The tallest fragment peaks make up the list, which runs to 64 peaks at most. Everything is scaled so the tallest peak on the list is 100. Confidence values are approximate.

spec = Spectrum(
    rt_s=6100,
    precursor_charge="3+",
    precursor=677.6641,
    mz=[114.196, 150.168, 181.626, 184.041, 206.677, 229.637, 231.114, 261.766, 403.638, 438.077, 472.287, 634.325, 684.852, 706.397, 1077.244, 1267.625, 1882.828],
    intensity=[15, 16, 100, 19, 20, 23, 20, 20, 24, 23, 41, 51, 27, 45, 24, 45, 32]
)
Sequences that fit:
- FTMPWTPTSEFPHPLSR | good
PTMs: none
Chemical formula: C95H135N23O25S
Mass error: -0.8 ppm
Bonds covered: 4 of 16
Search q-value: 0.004
Neutral mass: 2029.970 Da
Peptide ends: one end was not made by the enzyme
Stretches of unproven order: F1-W5, P7-F11, P12-H13, P14-R17
Assigned peaks:
* 231.114 = b2-H2O
* 472.287 = y4
* 634.325 = y11++
* 684.852 = y12++
* 706.397 = y6
* 1267.625 = y11

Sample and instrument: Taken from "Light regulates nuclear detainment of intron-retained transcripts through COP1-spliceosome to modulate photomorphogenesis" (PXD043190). The sample under study is from Arabidopsis thaliana. Conditions of this sample: genotype: DCS1 overexpression (YFP tag); treatment: immunoprecipitation bait DCS1 (YFP tag). The proteins had been digested by trypsin. How were the spectra acquired? On Orbitrap Fusion, using HCD.